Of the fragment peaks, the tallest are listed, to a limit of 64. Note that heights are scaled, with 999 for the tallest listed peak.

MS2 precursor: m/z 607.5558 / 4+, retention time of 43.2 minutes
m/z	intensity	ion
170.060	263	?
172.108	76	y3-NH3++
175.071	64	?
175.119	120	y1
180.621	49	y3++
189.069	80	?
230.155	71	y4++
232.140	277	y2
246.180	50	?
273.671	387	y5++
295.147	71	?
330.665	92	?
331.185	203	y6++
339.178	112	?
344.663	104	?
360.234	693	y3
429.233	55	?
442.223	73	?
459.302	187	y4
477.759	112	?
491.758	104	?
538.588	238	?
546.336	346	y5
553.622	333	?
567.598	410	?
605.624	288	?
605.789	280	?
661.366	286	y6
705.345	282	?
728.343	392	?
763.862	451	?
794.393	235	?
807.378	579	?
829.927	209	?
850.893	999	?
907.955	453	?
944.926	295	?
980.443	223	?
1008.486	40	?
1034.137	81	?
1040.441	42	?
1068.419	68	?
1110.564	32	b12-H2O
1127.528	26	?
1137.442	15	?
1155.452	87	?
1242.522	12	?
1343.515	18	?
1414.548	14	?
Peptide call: LEWVATISGGGGNTYYPDSVKGR
Posterior probability: 90%
Modifications: none; Molecular formula: C108H163N29O35; Matched intensity: 27%; From protein: Immunoglobulin heavy variable 5-9 (Ighv5-9, A0A075B5Q2); Location: 64-86; Neutral mass: 2426.194 Da

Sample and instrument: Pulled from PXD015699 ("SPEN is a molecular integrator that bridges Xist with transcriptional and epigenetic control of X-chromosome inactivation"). The biological source of the sample is Mus musculus. Conditions of this sample: material: nuclear extract; extract: GFP-trap immunoprecipitate. Proteins were cut into peptides with trypsin. Instrument = Q Exactive HF-X; fragmentation = HCD.